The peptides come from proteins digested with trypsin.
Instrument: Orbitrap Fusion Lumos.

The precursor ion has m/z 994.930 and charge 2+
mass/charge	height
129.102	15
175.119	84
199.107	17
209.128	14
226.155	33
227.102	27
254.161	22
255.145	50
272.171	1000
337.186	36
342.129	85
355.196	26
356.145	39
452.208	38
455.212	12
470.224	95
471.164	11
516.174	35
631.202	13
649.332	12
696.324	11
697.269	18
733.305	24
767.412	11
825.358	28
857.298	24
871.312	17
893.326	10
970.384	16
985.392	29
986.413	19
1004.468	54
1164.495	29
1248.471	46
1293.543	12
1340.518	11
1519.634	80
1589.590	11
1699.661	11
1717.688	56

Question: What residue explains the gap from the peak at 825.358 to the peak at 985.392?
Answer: The residue matching the gap of 160.034 is cysteine (C) with carbamidomethylation, residue mass 160.031.

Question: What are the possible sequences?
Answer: KPEDPEEC(cam)PEEVYDPR [99%]

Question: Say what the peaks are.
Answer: 175.119 -> y1, 272.171 -> y2, 649.332 -> y5, 1004.468 -> y8, 1164.495 -> y9, 1293.543 -> y10, 1519.634 -> y12, 226.155 -> b2, 355.196 -> b3, 470.224 -> b4, 696.324 -> b6, 825.358 -> b7, 985.392 -> b8, 1340.518 -> b11, 1717.688 -> b14, 254.161 -> y2-H2O, 255.145 -> y2-NH3, 209.128 -> b2-NH3, 337.186 -> b3-H2O, 452.208 -> b4-H2O, 986.413 -> precursor-NH3++, 199.107 -> internal PE-CO, 227.102 -> internal PE, 342.129 -> internal PED, 356.145 -> internal PEE, 455.212 -> internal PEEV, 516.174 -> internal PEEC(cam), 697.269 -> internal PEDPEE, 733.305 -> internal PEEVYD

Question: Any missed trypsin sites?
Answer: Count: 0.

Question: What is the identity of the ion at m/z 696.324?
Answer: That's b6 at m/z 696.324, in other words the first 6 residues (KPEDPE), charge 1+.